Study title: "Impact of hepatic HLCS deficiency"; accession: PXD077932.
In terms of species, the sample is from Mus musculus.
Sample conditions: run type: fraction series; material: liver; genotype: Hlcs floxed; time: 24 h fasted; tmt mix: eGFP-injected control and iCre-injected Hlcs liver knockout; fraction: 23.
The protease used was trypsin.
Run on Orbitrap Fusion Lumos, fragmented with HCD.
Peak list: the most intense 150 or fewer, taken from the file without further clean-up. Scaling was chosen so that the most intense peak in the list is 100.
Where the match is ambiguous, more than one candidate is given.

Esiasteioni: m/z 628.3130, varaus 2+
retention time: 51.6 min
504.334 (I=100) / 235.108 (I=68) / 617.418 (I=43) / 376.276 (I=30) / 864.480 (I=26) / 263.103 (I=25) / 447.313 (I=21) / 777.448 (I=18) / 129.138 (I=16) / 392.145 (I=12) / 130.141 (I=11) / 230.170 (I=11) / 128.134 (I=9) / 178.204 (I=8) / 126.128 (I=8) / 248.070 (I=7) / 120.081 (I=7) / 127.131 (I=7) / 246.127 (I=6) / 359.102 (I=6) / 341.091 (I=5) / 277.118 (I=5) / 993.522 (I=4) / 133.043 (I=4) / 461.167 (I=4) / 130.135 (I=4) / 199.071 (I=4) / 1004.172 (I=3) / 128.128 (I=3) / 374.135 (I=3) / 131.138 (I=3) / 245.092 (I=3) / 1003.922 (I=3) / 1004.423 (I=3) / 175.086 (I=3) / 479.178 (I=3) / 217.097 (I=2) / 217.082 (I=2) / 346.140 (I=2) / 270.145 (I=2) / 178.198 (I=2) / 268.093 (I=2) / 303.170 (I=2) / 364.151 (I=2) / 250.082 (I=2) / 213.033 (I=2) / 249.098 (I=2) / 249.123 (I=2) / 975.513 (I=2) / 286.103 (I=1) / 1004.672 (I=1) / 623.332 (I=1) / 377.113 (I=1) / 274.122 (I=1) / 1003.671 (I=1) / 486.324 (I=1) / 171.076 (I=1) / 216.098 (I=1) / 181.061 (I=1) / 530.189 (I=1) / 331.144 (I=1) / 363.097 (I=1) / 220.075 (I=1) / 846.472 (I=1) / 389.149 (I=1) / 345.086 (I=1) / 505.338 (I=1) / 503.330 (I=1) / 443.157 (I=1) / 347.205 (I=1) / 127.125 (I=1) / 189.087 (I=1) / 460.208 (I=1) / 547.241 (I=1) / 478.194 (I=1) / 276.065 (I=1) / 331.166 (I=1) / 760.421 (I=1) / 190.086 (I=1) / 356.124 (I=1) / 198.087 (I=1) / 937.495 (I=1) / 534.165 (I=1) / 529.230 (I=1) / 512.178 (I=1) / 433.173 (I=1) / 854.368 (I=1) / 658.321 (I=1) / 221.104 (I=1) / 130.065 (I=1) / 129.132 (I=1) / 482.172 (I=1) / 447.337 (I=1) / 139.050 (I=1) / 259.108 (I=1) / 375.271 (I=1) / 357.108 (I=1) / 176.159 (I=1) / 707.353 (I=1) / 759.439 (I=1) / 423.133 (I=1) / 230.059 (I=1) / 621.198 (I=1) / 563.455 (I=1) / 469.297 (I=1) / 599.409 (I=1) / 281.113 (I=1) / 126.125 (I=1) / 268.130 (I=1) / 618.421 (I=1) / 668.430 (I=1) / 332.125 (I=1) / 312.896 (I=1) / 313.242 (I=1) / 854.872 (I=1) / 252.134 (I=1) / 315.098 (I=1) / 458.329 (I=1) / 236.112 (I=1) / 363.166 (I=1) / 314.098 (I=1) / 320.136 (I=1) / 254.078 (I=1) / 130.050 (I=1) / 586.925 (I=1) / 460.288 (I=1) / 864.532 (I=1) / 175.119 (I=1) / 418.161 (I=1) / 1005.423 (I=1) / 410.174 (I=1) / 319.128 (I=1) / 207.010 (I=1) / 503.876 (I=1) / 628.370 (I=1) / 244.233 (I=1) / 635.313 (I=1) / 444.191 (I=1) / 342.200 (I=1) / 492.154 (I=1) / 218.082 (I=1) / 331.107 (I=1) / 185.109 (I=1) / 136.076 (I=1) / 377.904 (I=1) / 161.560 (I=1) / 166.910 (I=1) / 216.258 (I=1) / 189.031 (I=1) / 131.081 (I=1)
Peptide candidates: {"DFESC(cam)LGAK(tmt)": "99%"}
Chemical formula: C51[13C]4H87N12[15N]O18S
Calculated mass: 1254.6117 Da
Backbone bonds with an ion: 7 of 8
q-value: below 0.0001
Protein match: Cytoplasmic aconitate hydratase (Aco1, P28271)
Protein's organism: Mus musculus
Precursor neutral mass: 1254.611 Da
Fragment ions:
120.081  F immonium
126.125  tag reporter
126.128  tag reporter
127.125  tag reporter
127.131  tag reporter
128.128  tag reporter
128.134  tag reporter
129.132  tag reporter
129.138  tag reporter
130.135  tag reporter
130.141  tag reporter
131.138  tag reporter
133.043  C(cam) immonium
189.087  int(ES-CO)
199.071  int(ES-H2O)
217.082  int(ES)
220.075  int(SC(cam)-CO)
230.059  int(SC(cam)-H2O)
230.170  whole tag
235.108  a2
236.112  a2 13C
245.092  b2-H2O
246.127  int(C(cam)L-CO)
248.070  int(SC(cam))
249.123  int(FE-CO)
259.108  int(FE-H2O)
263.103  b2
274.122  int(C(cam)L)
277.118  int(FE)
331.144  int(C(cam)LG)
359.102  int(ESC(cam)-H2O)
364.151  a3
374.135  b3-H2O
376.276  y1
377.113  int(ESC(cam))
392.145  b3
447.313  y2
461.167  b4-H2O
479.178  b4
486.324  y3-H2O
504.334  y3
505.338  y3 13C
599.409  y4-H2O
617.418  y4
618.421  y4 13C
621.198  b5-H2O
760.421  y5-NH3
777.448  y5
846.472  y6-H2O
864.480  y6
975.513  y7-H2O
993.522  y7